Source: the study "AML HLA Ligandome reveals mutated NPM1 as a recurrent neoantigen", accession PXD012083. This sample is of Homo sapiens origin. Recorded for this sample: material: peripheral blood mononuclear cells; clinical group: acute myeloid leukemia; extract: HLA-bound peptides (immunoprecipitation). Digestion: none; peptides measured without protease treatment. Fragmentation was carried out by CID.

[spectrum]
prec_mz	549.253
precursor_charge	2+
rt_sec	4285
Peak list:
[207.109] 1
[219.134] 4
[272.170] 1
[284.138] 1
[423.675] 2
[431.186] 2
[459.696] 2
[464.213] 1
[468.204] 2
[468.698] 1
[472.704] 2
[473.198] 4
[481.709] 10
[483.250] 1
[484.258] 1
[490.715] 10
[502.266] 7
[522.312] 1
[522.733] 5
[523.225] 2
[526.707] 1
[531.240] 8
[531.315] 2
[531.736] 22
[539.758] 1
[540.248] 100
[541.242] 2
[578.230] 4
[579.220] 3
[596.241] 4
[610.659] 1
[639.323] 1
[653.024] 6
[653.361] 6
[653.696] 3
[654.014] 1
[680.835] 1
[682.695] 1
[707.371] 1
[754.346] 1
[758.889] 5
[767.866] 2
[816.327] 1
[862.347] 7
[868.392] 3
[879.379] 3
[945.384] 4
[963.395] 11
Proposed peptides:
  QTNDHPWTV (prob. 0.99)
PTMs: none
Elemental formula: C48H68N14O16
Monoisotopic mass: 1096.4938 Da
Intensity explained: 65%
Source protein: C3a anaphylatoxin chemotactic receptor (C3AR1, Q16581)
Protein positions: 217-225
Protein's organism: Homo sapiens
Neutral mass: 1096.491 Da
Residues the ladder does not order: Q1-T2, P6-W7
Explained peaks:
ion	m/z
y2+	219.134
y4+	502.266
y5+	639.323
y6+	754.346
y7+	868.392
b5+	596.241
b7+	879.379
b8++	490.715
y4-H2O+	484.258
b5-H2O+	578.230
b5-NH3+	579.220
b7-NH3+	862.347
b7-H2O++	431.186
b8-NH3+	963.395
b8-H2O++	481.709
precursor-H2O++	540.248
int. PW	284.138